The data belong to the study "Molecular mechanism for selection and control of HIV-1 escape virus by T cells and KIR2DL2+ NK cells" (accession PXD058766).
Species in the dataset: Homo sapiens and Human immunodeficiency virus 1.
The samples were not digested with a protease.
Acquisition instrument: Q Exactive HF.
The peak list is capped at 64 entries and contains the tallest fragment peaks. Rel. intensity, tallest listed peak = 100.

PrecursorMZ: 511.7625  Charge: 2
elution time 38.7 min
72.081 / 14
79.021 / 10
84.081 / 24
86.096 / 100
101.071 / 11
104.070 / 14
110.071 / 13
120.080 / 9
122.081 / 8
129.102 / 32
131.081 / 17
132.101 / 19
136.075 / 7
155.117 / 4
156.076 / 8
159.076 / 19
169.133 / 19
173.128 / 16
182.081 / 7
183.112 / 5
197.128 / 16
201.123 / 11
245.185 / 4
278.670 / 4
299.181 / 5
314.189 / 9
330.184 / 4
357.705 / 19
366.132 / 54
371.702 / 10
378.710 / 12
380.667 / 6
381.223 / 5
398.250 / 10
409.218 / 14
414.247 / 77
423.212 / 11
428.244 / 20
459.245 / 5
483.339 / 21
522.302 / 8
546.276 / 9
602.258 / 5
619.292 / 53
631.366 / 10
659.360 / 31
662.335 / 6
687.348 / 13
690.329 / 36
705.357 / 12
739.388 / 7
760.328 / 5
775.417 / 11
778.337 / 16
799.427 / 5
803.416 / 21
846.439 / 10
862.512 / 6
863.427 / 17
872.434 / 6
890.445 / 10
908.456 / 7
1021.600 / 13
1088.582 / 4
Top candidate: SAQEKM[Oxidation]SIL
Confidence in the match: 90%
Other possibilities: none
Elemental formula: C42H75N11O16S | Theoretical neutral mass: 1021.5114 Da | Mass error: -0.9 ppm | Intensity explained: 24% | Backbone bonds with an ion: 3 of 8 | Observed mass: 1021.510 Da | Order taken from the database: S1-A2, Q3-S7
Peak identities:
m/z 132.101: y1
m/z 245.185: y2
m/z 159.076: b2
m/z 778.337: b7
m/z 846.439: y7-H2O
m/z 459.245: y8-H2O++
m/z 760.328: b7-H2O
m/z 380.667: b7-H2O++
m/z 131.081: a2
m/z 84.081: K-NH3 immonium
m/z 86.096: L/I immonium
m/z 101.071: Q immonium